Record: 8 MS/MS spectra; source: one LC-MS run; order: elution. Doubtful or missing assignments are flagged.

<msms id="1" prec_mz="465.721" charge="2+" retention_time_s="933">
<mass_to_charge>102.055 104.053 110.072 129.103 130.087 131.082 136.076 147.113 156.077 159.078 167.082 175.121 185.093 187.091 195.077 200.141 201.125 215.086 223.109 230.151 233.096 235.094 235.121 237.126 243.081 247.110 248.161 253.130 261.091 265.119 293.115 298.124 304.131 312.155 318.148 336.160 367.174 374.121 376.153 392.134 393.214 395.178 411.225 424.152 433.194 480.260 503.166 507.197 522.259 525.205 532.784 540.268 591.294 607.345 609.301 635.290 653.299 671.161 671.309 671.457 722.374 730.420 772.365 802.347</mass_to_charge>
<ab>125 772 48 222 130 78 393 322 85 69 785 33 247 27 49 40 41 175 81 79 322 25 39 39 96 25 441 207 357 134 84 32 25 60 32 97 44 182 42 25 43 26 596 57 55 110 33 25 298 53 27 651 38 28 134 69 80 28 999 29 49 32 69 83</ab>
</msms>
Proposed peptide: ASYEINPH, high, 90%
What each peak is: 102.06 (imm E) | 110.07 (imm H) | 131.08 (a2) | 136.08 (imm Y) | 156.08 (y1) | 159.08 (b2) | 235.12 (y2-18) | 253.13 (y2) | 304.13 (b3-18) | 367.17 (y3) | 480.26 (y4) | 591.29 (y5-18) | 609.30 (y5) | 772.37 (y6)

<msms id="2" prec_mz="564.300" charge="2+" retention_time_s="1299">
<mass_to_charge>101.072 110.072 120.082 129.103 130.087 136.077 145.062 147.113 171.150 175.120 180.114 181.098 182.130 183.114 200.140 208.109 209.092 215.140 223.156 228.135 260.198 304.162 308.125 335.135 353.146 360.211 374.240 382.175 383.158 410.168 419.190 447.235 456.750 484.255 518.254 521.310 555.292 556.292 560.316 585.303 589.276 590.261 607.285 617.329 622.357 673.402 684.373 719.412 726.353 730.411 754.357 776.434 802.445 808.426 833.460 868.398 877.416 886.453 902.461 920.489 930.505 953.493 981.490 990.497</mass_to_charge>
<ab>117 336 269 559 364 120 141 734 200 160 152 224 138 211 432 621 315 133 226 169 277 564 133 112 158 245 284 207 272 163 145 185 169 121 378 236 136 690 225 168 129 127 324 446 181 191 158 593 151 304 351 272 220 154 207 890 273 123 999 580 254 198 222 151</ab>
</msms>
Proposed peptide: QPS(-h2o)GGPTFNIK, moderate, 75%
What each peak is: 101.07 (a1) | 120.08 (imm F) | 129.10 (y1-18) | 130.09 (y1-17) | 147.11 (y1) | 200.14 (internal NI-28) | 208.11 (b2-18) | 209.09 (b2-17) | 228.14 (internal NI) | 260.20 (y2) | 335.14 (b4-17) | 360.21 (y6^2) | 374.24 (y3) | 521.31 (y4) | 555.29 (parent-18^2) | 589.28 (b7-18) | 590.26 (b7-17) | 607.29 (b7) | 622.36 (y5) | 719.41 (y6) | 754.36 (b8) | 776.43 (y7) | 833.46 (y8) | 868.40 (b9) | 953.49 (a10) | 981.49 (b10)

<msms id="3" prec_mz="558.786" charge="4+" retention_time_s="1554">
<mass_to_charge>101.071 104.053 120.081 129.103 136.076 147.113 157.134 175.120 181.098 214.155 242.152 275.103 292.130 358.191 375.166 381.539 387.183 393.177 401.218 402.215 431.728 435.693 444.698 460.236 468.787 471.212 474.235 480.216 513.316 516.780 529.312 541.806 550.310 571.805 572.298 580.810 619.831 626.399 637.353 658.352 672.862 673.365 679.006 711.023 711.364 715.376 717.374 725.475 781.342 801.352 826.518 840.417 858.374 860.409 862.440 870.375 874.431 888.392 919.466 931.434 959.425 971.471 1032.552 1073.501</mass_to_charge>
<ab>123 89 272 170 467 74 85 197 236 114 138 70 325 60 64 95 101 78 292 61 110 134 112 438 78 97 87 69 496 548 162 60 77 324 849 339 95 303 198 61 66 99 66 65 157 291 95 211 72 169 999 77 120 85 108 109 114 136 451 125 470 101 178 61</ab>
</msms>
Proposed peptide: T(-h2o)PERDGYSAIQLGFGEKPER, moderate, 75% / TPERD(-h2o)GYSAIQLGFGEKPER, very low, 5% / TPE(-h2o)RDGYSAIQLGFGEKPER, very low, 5%
What each peak is (best match): 101.07 (imm Q) | 120.08 (imm F) | 136.08 (imm Y) | 175.12 (y1) | 181.10 (b2) | 214.16 (internal IQ-28) | 242.15 (internal IQ) | 292.13 (b3-18) | 358.19 (y6^2) | 401.22 (y3) | 431.73 (y7^2) | 435.69 (b8-18^2) | 444.70 (b8^2) | 460.24 (y8^2) | 471.21 (b9-18^2) | 480.22 (b9^2) | 516.78 (y9^2) | 529.31 (y4) | 571.81 (y10-18^2) | 572.30 (y10-17^2) | 580.81 (y10^2) | 637.35 (y11^2) | 658.35 (y5) | 715.38 (y6) | 801.35 (b7) | 862.44 (y7) | 870.38 (b8-18) | 888.39 (b8) | 919.47 (y8) | 931.43 (a9) | 959.43 (b9) | 1032.55 (y9)

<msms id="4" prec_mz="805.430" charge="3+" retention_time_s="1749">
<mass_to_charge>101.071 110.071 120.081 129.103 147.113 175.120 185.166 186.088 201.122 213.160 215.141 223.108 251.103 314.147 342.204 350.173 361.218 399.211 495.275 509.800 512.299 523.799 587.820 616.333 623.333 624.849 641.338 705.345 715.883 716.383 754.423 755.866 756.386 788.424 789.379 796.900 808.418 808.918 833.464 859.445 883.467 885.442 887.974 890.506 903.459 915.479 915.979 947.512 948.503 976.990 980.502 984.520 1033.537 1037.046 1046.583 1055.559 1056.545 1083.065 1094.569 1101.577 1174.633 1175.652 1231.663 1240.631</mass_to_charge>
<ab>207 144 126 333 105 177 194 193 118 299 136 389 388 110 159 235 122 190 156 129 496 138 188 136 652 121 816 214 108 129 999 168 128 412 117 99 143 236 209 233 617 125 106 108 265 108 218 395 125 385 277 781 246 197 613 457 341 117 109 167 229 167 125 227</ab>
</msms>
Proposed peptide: IMLHQPLGGVQGQATEIEIH(ox)AR, moderate, 75%
What each peak is: 101.07 (imm Q) | 110.07 (imm H) | 175.12 (y1) | 186.09 (internal QG) | 314.15 (internal QGQ) | 399.21 (y3) | 495.28 (b4) | 512.30 (y4) | 523.80 (b10^2) | 587.82 (b11^2) | 616.33 (b12^2) | 623.33 (b5) | 641.34 (y5) | 715.88 (b14^2) | 716.38 (b14^2 iso1) | 754.42 (y6) | 833.46 (b7) | 883.47 (y7) | 887.97 (y17-17^2) | 890.51 (b8) | 947.51 (b9) | 984.52 (y8) | 1046.58 (b10) | 1055.56 (y9) | 1174.63 (b11) | 1231.66 (b12) | 1240.63 (y11)

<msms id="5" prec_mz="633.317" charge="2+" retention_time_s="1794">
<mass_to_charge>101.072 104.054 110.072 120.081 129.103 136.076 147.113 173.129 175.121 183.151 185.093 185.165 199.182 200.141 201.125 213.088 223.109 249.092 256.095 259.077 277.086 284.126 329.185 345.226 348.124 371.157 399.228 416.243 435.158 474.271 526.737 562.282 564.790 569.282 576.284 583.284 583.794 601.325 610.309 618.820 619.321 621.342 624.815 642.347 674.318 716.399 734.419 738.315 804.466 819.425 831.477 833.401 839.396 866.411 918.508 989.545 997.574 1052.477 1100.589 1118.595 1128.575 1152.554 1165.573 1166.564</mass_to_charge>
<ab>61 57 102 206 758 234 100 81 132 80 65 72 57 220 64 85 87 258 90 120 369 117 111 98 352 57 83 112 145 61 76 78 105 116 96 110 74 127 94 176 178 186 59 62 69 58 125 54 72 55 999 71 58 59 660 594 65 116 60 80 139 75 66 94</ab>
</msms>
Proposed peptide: unidentified

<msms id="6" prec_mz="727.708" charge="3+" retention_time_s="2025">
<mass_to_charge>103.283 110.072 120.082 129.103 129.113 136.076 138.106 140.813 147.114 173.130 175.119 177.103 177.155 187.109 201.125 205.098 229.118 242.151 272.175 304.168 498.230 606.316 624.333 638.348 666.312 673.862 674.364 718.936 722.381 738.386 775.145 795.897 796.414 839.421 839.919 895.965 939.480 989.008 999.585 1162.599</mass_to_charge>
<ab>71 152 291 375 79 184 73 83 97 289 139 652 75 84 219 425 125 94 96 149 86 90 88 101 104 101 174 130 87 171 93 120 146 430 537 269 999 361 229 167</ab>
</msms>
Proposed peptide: GFVSLSDEAIYWD(-h2o)RKDGIK, low, 40% / GFVSLSDEAIYWDRKD(-h2o)GIK, low, 40%
What each peak is (best match): 120.08 (imm F) | 129.10 (y1-18) | 129.11 (imm R) | 136.08 (imm Y) | 147.11 (y1) | 173.13 (internal SL-28) | 177.10 (a2) | 187.11 (internal VS) | 201.13 (internal SL) | 205.10 (b2) | 304.17 (b3) | 638.35 (y10^2) | 673.86 (y11^2) | 738.39 (y12^2) | 795.90 (y13^2) | 839.42 (y14^2) | 839.92 (y14^2 iso1) | 895.97 (y15^2) | 939.48 (y16^2) | 989.01 (y17^2) | 1162.60 (y9)

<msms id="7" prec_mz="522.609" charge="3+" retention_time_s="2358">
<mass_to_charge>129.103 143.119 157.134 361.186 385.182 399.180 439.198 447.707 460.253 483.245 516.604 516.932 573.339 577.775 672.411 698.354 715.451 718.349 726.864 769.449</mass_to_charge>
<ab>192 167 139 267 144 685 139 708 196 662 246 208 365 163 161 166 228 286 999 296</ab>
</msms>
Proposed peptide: LGIQAFEPVLVEGR, carrying a calcium ion in place of two protons (+37.947 Da) at an undetermined site, high, 90%
What each peak is: 143.12 (a2) | 361.19 (y3) | 460.25 (y4) | 516.60 (parent-18^3) | 516.93 (parent-17^3) | 573.34 (y5) | 577.78 (y10^2) | 672.41 (y6) | 698.35 (y12^2) | 718.35 (y13-17^2) | 726.86 (y13^2) | 769.45 (y7)

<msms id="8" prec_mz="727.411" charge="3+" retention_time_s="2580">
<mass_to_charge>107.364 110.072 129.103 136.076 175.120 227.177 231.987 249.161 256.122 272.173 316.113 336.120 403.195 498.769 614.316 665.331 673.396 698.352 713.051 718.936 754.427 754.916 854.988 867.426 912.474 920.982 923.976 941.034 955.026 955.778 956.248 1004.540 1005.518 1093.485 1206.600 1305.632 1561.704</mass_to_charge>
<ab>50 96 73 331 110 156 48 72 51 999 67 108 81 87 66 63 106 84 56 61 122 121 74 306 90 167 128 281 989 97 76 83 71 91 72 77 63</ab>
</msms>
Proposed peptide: LLLPVDLVVAEAARPEAEPR with a sodium ion in place of a proton (+21.982 Da) (unlocalised), low, 40%
What each peak is: 175.12 (y1) | 227.18 (b2) | 272.17 (y2) | 498.77 (y9^2) | 673.40 (b6) | 698.35 (y6) | 754.43 (y14^2) | 854.99 (b16^2) | 912.47 (y17-17^2) | 920.98 (y17^2) | 955.03 (b18^2)

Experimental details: The sample material stems from Desulfofundulus sp. TPOSR. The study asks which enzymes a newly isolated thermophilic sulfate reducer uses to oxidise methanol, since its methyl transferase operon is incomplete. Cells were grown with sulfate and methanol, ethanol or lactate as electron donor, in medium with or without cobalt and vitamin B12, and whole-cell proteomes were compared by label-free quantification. Recorded for this sample: strain: TPOSR (DSM 110707); genome: GCF_011393055.1; material: cells; treatment: lactate (20 mM) as electron donor; time: mid-exponential phase. Proteins were digested with trypsin. MS instrument: Orbitrap Exploris 480 | fragmentation: HCD.